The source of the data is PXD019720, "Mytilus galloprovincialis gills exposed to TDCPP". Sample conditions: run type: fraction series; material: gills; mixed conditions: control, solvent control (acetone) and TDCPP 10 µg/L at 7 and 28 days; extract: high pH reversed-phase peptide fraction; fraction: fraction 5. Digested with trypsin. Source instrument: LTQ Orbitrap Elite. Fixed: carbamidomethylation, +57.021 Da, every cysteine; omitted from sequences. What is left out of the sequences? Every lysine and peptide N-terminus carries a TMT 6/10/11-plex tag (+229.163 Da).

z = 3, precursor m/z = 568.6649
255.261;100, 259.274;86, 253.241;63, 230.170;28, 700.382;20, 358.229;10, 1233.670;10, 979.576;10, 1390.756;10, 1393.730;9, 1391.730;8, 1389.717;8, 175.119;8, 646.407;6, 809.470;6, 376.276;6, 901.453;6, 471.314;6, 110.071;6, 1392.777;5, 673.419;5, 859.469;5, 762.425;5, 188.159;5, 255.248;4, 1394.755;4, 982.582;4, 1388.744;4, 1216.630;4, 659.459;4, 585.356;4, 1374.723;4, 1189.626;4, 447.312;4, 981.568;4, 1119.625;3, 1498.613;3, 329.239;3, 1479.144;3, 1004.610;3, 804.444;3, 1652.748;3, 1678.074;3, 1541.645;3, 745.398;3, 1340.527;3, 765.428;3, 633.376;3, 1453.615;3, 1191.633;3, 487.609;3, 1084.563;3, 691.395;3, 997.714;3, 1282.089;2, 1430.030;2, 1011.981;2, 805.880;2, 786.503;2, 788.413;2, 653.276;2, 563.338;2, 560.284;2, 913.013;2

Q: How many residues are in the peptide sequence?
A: The peptide has 11 residues.

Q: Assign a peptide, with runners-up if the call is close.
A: QLNDSNLSKAR - 0.99

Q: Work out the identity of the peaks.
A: 175.119 is y1 +R; 1004.610 is y7; 1119.625 is y8 +D; 1233.670 is y9 +N; 358.229 is b1 +Q; 471.314 is b2 +L; 585.356 is b3 +N; 700.382 is b4 +D; 901.453 is b6 +SN; 765.428 is b10^2; 673.419 is y4-NH3; 786.503 is y5-NH3; 1216.630 is y9-NH3; 1084.563 is b8-NH3; 230.170 is cleaved tag

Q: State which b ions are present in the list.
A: b1, b2, b3, b4, b6 and b10.

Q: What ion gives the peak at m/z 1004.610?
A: The peak at m/z 1004.610 is y7: the last 7 residues (SNLSKAR), charge 1+.

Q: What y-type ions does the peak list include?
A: y1, y7, y8 and y9.

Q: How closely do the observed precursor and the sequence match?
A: Computed m/z 568.6650, giving -0.2 ppm error.